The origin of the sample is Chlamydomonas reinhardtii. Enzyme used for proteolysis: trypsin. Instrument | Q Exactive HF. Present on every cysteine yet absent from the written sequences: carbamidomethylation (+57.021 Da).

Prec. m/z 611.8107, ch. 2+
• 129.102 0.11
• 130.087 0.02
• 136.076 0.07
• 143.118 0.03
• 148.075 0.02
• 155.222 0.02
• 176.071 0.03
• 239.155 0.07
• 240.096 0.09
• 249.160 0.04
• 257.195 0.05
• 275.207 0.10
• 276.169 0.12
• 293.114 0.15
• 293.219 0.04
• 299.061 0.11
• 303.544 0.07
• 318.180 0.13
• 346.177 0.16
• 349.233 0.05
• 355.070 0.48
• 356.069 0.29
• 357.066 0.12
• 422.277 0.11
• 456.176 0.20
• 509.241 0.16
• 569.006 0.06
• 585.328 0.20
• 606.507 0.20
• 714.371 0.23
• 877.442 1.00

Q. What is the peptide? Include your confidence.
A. (fo)-FGLYEYFKK [good, 90%]

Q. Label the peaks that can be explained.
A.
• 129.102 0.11 [y1-H2O]
• 130.087 0.02 [y1-NH3]
• 136.076 0.07 [imm Y]
• 143.118 0.03 [unassigned]
• 148.075 0.02 [a1]
• 155.222 0.02 [unassigned]
• 176.071 0.03 [b1]
• 239.155 0.07 [unassigned]
• 240.096 0.09 [unassigned]
• 249.160 0.04 [unassigned]
• 257.195 0.05 [y2-H2O]
• 275.207 0.10 [y2]
• 276.169 0.12 [int. FK]
• 293.114 0.15 [int. YE]
• 293.219 0.04 [unassigned]
• 299.061 0.11 [unassigned]
• 303.544 0.07 [unassigned]
• 318.180 0.13 [a3]
• 346.177 0.16 [b3]
• 349.233 0.05 [unassigned]
• 355.070 0.48 [unassigned]
• 356.069 0.29 [unassigned]
• 357.066 0.12 [unassigned]
• 422.277 0.11 [y3]
• 456.176 0.20 [int. YEY]
• 509.241 0.16 [b4]
• 569.006 0.06 [unassigned]
• 585.328 0.20 [y4]
• 606.507 0.20 [unassigned]
• 714.371 0.23 [y5]
• 877.442 1.00 [y6]

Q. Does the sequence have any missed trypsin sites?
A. No cut occurred after K8, so the count is 1.